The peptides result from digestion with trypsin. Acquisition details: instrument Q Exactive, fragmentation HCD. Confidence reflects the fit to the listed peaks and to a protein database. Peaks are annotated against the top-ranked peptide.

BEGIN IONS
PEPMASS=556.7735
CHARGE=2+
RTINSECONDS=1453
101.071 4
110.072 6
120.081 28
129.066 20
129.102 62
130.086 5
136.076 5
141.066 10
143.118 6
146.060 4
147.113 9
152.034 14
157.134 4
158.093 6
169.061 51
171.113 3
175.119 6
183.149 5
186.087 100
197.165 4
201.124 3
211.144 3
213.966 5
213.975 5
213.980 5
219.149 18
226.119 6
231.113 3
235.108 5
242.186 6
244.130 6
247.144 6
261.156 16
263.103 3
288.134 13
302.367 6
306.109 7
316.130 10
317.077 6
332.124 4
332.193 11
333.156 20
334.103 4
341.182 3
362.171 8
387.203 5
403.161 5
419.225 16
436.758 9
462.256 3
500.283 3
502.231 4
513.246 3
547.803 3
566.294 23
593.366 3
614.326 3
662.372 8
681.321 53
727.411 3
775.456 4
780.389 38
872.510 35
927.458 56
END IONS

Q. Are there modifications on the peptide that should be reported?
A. The answer is no.

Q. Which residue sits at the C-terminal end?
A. K = lysine.

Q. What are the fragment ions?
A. {"y1 +K": 147.113, "y2 +N": 261.156, "y3 +A": 332.193, "y4 +S": 419.225, "y5 +F": 566.294, "y6 +D": 681.321, "y7 +V": 780.389, "y8 +F": 927.458, "b2 +GQ": 186.087, "b3 +F": 333.156, "y1-H2O": 129.102, "y1-NH3": 130.086, "y2-NH3": 244.130, "b2-NH3": 169.061, "b3-NH3": 316.130, "a2": 158.093, "int(FV-CO)": 219.149, "int(FS)": 235.108, "int(FV)": 247.144, "int(DF)": 263.103, "int(FVD)": 362.171, "imm Q": 101.071, "imm F": 120.081}

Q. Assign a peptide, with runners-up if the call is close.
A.
#1 GQFVDFSANK	99%

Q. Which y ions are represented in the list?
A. y1, y2, y3, y4, y5, y6, y7 and y8.

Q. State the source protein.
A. Lpg1974 family pore-forming outer membrane protein (O6C86_12455, A0AAP3HF95), residues 133 to 142 (other genes whose proteins hold it: 14).

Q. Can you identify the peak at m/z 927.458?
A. The peak at m/z 927.458 is the ion y8, which here means the last 8 residues (FVDFSANK), charge 1+.

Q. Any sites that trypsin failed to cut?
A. No, none.